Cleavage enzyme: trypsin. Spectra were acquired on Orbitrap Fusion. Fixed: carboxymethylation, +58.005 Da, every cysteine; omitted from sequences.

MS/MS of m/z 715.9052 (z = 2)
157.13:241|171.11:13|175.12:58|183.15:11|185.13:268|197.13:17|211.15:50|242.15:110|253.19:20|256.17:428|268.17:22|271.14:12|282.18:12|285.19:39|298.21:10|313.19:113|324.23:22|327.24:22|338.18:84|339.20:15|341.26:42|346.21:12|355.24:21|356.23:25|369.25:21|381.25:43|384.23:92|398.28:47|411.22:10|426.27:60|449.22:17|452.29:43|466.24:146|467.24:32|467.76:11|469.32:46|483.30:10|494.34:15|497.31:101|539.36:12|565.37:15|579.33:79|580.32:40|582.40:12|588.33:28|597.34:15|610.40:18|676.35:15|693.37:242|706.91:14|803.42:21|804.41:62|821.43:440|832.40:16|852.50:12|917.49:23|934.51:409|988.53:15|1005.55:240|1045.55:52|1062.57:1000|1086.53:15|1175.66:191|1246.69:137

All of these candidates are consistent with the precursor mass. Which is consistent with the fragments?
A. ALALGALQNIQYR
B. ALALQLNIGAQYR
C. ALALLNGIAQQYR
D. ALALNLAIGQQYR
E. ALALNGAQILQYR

A

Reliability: 0.90
Fragment assignments:
  175.12 y1
  338.18 y2
  466.24 y3
  579.33 y4
  693.37 y5
  821.43 y6
  411.22 y6++
  934.51 y7
  467.76 y7++
  1005.55 y8
  1062.57 y9
  1175.66 y10
  588.33 y10++
  1246.69 y11
  185.13 b2
  256.17 b3
  369.25 b4
  426.27 b5
  497.31 b6
  610.40 b7
  852.50 b9
  449.22 y3-NH3
  676.35 y5-NH3
  804.41 y6-NH3
  917.49 y7-NH3
  988.53 y8-NH3
  1045.55 y9-NH3
  157.13 a2
  341.26 a4
  398.28 a5
  469.32 a6
  582.40 a7
  706.91 precursor-H2O++
  171.11 int(LG)
  242.15 int(LQ)
  298.21 int(LAL)
  313.19 int(ALQ)
  355.24 int(LALG)